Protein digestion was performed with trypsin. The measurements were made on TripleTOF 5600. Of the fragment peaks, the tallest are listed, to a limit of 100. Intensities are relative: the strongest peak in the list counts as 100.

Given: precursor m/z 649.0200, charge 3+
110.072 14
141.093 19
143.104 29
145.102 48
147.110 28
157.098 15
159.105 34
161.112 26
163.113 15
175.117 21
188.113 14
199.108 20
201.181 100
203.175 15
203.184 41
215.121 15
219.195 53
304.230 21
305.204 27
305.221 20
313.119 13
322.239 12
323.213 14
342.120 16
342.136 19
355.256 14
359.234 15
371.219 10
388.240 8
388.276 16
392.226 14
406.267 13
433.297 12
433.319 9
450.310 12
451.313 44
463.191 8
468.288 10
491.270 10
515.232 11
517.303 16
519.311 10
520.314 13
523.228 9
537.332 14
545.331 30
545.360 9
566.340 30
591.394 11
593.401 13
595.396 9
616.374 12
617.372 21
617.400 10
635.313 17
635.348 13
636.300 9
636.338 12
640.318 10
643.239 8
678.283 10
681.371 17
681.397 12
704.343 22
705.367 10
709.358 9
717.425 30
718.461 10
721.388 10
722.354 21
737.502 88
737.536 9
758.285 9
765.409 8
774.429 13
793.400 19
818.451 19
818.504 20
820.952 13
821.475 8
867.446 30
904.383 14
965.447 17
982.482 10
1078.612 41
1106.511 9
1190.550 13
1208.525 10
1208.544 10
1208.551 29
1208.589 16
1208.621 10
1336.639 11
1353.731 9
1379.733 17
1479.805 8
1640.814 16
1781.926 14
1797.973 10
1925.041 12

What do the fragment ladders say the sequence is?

At charge 3+, a precursor m/z of 649.0200 gives a neutral mass of 1944.038 Da.

y series, read from the C-terminus, beginning at water plus a proton (19.018):
y1 451.313: +432.295 = K(+304.21)
y2 566.340: +115.027 = D
y3 681.371: +115.031 = D
y4 867.446: +186.075 = W
y5 982.482: +115.036 = D
y7 1208.589: +226.107 = a mass that would fit E + P
The whole peptide (MH+) lies 736.46 above the last y ion, matching K(+304.21) with the terminal +304.21

The b series is read from the N-terminus and starts from a proton (1.007):
b1 737.502: +736.495 = K(+304.21) with the terminal +304.21
b? 1078.612: +341.110 = unidentified residues
b? 1379.733: +301.121 = a mass that would fit D + W
The last b ion falls 547.30 short of MH+ minus water, which corresponds to unidentified residues

Sequence with mass gaps: (itraq8)-K(itraq8)[226.107 Da]DWDDK(itraq8).

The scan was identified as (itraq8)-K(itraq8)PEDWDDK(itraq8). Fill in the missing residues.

226.107 Da is PE, whose residues add up to 226.095.
Total: 1944.072 Da calculated, 1944.038 Da from the precursor.

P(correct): 99%
Identified fragments: b1 737.50 | y1 451.31 | b4 1078.61 | y4 867.45 | y2 566.34 | y5-17 965.45 | y3 681.37 | b6 1379.73 | y7 1208.59 | y7-18 1190.55 | y5 982.48